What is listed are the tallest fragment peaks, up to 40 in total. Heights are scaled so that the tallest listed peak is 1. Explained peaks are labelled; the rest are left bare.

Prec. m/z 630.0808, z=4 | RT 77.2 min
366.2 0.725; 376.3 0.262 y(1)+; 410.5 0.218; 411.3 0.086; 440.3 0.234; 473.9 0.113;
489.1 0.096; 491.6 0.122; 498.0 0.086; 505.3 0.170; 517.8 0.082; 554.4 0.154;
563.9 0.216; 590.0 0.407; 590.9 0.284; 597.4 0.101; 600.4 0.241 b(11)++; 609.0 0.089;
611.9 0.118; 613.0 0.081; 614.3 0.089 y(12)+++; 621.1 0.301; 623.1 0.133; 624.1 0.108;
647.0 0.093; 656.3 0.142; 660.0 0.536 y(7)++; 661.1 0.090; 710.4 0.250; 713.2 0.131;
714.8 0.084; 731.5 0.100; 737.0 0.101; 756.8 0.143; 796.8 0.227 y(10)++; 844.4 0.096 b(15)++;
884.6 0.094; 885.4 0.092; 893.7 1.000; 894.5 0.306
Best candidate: REDGGYTFTATPEDFPK[+229.1629]K[+229.1629], probability 99%
Formula: C108[13C]8H175N25[15N]2O35
Monoisotopic mass: 2516.2953 Da
Precursor mass error: -0.5 ppm
Share of listed intensity explained: 18%
Cleavages seen: 5 of 17
From protein: Transducin beta-like protein 2 (TBL2, Q9Y4P3)
Protein positions: 169-186
Neutral mass: 2516.294 Da

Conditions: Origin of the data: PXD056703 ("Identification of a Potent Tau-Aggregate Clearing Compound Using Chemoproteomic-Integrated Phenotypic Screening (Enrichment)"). Sample source (organism): Homo sapiens. Live SH-SY5Y cells treated with probe (5 µM) ± competitor (25 µM) 30 min; lysis, CuAAC click to biotin-azide, MeOH/CHCl3 precipitation, reduction/alkylation, streptavidin enrichment, on-bead trypsin digestion, TMT labelling, fractionation; Orbitrap Fusion Lumos. Conditions of this sample: strain: SH-SY5Y; material: cell lysate; extract: streptavidin enrichment of probe-labelled proteins. The protease used was trypsin. The instrument in this experiment was Orbitrap Fusion Lumos; ions were fragmented by CID. Fragment masses are of low resolution, good to about 0.5 m/z.